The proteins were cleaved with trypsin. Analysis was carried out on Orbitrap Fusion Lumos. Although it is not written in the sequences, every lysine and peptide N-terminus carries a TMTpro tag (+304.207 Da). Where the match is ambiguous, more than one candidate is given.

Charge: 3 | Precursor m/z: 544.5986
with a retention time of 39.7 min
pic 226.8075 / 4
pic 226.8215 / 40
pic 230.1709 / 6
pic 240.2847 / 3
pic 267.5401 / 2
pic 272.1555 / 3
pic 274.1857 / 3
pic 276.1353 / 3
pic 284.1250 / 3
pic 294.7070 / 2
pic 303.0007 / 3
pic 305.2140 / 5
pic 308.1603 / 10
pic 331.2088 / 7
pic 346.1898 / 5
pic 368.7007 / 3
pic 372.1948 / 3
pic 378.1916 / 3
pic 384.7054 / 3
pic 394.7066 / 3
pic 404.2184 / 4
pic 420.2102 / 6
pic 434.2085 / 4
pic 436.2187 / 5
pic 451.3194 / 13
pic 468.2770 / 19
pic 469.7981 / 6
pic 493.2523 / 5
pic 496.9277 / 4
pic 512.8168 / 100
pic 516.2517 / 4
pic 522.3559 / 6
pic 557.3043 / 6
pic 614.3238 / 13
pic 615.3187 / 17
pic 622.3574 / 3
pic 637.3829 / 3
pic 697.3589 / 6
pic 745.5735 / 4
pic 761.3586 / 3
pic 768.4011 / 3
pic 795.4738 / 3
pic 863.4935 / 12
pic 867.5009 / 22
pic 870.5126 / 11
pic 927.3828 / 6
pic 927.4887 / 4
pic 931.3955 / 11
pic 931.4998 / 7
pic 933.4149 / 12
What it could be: {"YM(ox)ANAM(ox)GPEGVR": "99%"}
PTMs: oxidation on M2 and oxidation on M6; Elemental formula: C62[13C]7H111N17[15N]2O22S2; Theoretical neutral mass: 1630.7768 Da; Intensity explained: 19%; Residues the ladder does not order: A3-A5, P8-E9, V11-R12
Ion assignments: 274.1857 (y2), 331.2088 (y3), 557.3043 (y5), 614.3238 (y6), 761.3586 (y7), 468.2770 (b1), 615.3187 (b2), 697.3589 (y7-CH4SO), 768.4011 (y8-CH4SO), 305.2140 (whole tag)